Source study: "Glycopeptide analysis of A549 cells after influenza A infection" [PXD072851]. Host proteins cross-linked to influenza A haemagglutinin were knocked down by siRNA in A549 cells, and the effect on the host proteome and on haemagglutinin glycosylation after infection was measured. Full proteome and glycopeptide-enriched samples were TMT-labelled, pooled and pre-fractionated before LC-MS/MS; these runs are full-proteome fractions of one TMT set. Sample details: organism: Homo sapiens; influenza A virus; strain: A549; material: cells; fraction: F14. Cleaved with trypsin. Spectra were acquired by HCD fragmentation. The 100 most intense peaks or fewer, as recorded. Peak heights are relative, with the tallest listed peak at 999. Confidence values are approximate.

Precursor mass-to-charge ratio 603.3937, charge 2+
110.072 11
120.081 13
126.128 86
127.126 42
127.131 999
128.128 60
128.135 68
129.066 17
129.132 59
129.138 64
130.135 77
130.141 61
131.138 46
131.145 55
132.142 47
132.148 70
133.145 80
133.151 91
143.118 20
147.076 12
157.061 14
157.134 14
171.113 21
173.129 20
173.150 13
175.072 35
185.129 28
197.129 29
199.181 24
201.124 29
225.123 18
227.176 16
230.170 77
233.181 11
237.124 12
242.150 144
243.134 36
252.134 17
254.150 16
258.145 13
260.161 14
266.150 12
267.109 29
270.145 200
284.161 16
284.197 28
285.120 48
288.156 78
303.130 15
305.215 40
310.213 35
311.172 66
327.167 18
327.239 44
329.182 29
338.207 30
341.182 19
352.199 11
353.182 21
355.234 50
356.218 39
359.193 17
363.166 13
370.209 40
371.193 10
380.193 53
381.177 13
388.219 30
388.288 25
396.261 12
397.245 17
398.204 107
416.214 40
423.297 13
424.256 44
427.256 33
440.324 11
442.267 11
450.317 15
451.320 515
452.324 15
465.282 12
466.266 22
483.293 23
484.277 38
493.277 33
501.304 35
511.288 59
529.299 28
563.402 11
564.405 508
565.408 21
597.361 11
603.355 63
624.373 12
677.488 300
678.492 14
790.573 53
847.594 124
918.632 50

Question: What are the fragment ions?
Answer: 451.320 [y1+ +K[+304.2071]], 564.405 [y2+ +L], 677.488 [y3+ +L], 790.573 [y4+ +L], 847.594 [y5+ +G], 918.632 [y6+ +A], 175.072 [b2+ +SS], 288.156 [b3+ +I], 359.193 [b4+ +A], 416.214 [b5+ +G], 529.299 [b6+ +L], 157.061 [b2-H2O+], 270.145 [b3-H2O+], 341.182 [b4-H2O+], 398.204 [b5-H2O+], 511.288 [b6-H2O+], 624.373 [b7-H2O+], 147.076 [a2+], 260.161 [a3+], 388.219 [a5+], 501.304 [a6+], 129.066 [int. AG], 143.118 [int. GL-CO], 157.134 [int. IA-CO], 171.113 [int. GL], 173.129 [int. SI-CO], 185.129 [int. IA], 199.181 [int. LL-CO], 201.124 [int. SI], 227.176 [int. LL], 242.150 [int. IAG], 284.197 [int. GLL], 329.182 [int. SIAG], 355.234 [int. IAGL], 305.215 [intact tag], 126.128 [tag reporter], 127.126 [tag reporter], 127.131 [tag reporter], 128.128 [tag reporter], 128.135 [tag reporter], 129.132 [tag reporter], 129.138 [tag reporter], 130.135 [tag reporter], 130.141 [tag reporter], 131.138 [tag reporter], 131.145 [tag reporter], 132.142 [tag reporter], 132.148 [tag reporter], 133.145 [tag reporter], 133.151 [tag reporter], 452.324 [y1+ 13C], 565.408 [y2+ 13C], 678.492 [y3+ 13C]

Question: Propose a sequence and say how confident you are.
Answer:
#1 SSIAGLLLK[+304.2071] (0.99)